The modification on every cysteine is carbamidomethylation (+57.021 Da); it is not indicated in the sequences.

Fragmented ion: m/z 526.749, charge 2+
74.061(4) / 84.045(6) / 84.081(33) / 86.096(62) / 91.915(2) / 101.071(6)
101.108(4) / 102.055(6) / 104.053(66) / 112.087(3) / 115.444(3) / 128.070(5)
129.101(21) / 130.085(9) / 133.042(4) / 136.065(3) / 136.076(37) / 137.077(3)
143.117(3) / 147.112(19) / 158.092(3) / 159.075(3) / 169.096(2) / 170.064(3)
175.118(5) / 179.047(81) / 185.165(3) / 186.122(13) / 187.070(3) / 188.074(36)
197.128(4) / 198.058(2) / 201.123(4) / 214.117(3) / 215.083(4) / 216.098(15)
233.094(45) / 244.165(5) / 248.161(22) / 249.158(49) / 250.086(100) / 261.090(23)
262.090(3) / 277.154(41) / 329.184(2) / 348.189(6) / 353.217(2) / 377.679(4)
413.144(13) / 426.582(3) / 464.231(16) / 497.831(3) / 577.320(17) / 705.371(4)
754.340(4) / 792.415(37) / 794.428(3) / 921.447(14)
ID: MESQLSETK (confident)
PTMs: none | Chemical formula: C42H73N11O18S | Bond coverage: 7 of 8 | Protein: Protein MLP1 (MLP1, Q02455) | Location: 1665-1673 | Neutral mass: 1051.483 Da | Residues the ladder does not order: S6-E7
Peak labels:
| m/z | ion |
|---|---|
| 74.061 | imm. T |
| 84.045 | imm. E-H2O |
| 84.081 | imm. K-NH3 |
| 86.096 | imm. L/I |
| 101.071 | imm. Q |
| 101.108 | imm. K |
| 102.055 | imm. E |
| 104.053 | imm. M |
| 129.101 | y1-H2O |
| 130.085 | y1-NH3 |
| 147.112 | y1 |
| 233.094 | a2 |
| 248.161 | y2 |
| 261.090 | b2 |
| 464.231 | y4 |
| 577.320 | y5 |
| 705.371 | y6 |
| 792.415 | y7 |
| 921.447 | y8 |

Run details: The biological material was derived from Saccharomyces cerevisiae. Recorded for this sample: strain: S288c (ATCC 204508); material: tryptic digest of whole cells with spiked-in protein digests; spike-in mixture: sample 1. enzyme=trypsin. The spectra come from Q Exactive, and fragmentation was by HCD.